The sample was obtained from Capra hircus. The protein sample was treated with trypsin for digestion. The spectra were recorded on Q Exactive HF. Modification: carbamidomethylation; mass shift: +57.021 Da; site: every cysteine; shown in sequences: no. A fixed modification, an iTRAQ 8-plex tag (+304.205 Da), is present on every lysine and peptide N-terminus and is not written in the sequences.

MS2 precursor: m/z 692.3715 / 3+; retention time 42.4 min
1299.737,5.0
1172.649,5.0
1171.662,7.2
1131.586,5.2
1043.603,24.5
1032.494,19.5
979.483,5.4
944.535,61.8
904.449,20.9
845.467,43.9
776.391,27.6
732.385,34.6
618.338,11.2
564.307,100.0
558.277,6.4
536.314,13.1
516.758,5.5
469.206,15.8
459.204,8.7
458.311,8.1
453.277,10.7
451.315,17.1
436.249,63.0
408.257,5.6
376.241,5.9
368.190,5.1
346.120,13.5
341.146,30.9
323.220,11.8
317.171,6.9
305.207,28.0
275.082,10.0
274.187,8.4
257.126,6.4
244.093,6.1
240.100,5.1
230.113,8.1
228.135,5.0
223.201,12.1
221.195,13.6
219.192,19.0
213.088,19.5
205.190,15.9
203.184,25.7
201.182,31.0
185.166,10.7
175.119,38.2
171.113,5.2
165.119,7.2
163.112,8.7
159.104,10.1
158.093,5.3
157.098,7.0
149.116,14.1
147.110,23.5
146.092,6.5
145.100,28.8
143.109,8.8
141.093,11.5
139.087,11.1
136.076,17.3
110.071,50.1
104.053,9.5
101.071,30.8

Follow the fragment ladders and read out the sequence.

The precursor at m/z 692.3715 with charge 3+ has a neutral mass of 2074.093 Da.

y series, reading in from the C-terminus, initial value water plus a proton (19.018):
y1 175.119: +156.101 = R
y2 274.187: +99.068 = V
y4 458.311: +184.124 = a gap consistent with A + L/I
y5 618.338: +160.027 = C(+57.02)
y6 732.385: +114.047 = N
y7 845.467: +113.082 = L/I
y8 944.535: +99.068 = V
y9 1043.603: +99.068 = V
y10 1171.662: +128.059 = Q
Mass difference, last y ion to MH+: 903.44 = a gap of unknown composition

b series, N-terminal end first, starting from the mass of a proton (1.007):
b1 436.249: +435.242 = M with the terminal +304.21
b2 564.307: +128.058 = Q
b4 776.391: +212.084 = a gap consistent with D + P
b5 904.449: +128.058 = Q
b7 1131.586: +227.137 = a gap consistent with A + R, or L/I + N, or Q + V

Putting the steps together: MQ[212.084]QQVVLNC[184.124]VR. This is not a full sequence. L = Leu or Ile.

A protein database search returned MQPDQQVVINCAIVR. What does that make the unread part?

PD accounts for the 212.084 gap (calc. 212.080).
AI accounts for the 184.124 gap (calc. 184.121).
Whole peptide: calculated 2074.097 Da, measured 2074.093.

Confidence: almost certain
Annotated peaks: 564.307 is b2, 436.249 is b1, 944.535 is y8, 845.467 is y7, 175.119 is y1, 732.385 is y6, 341.146 is int(QPD), 101.071 is Q immonium, 776.391 is b4, 1043.603 is y9, 904.449 is b5, 213.088 is int(PD), 469.206 is int(QPDQ), 346.120 is int(NCA), 536.314 is a2, 618.338 is y5, 275.082 is int(NC), 104.053 is M immonium, 459.204 is int(INCA), 274.187 is y2, 458.311 is y4, 1171.662 is y10, 257.126 is int(QQ), 244.093 is int(DQ), 408.257 is a1, 158.093 is y1-NH3, 1131.586 is b7, 228.135 is int(QV)